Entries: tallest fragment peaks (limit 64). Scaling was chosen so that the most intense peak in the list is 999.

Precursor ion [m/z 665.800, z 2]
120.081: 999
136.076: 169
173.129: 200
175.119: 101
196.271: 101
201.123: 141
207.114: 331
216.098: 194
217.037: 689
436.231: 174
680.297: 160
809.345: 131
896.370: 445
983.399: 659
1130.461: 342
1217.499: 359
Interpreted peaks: 175.119 y1+, 436.231 y3+, 680.297 y5+, 809.345 y6+, 896.370 y7+, 983.399 y8+, 1130.461 y9+, 1217.499 y10+, 201.123 b2+, 173.129 a2+, 120.081 imm. F
Leading candidate: ISFSSEEDFNR
Conf.: near certain
Elemental formula: C57H83N15O22
Share of listed intensity explained: 71%
Backbone bonds with an ion: 8 of 10
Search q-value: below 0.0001
Source protein: ParB/RepB/Spo0J family partition protein (IGS65_007605, A0AAX1K1B7)
Protein positions: 241-251

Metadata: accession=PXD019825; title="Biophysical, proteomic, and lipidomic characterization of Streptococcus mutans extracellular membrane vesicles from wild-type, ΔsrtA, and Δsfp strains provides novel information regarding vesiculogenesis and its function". The sample was taken from Streptococcus mutans serotype C. Sample details: material: cytoplasmic membrane; medium: Terleckyj defined medium; genotype: sfp deletion. The peptides result from digestion with trypsin. Acquisition was done on Q Exactive HF.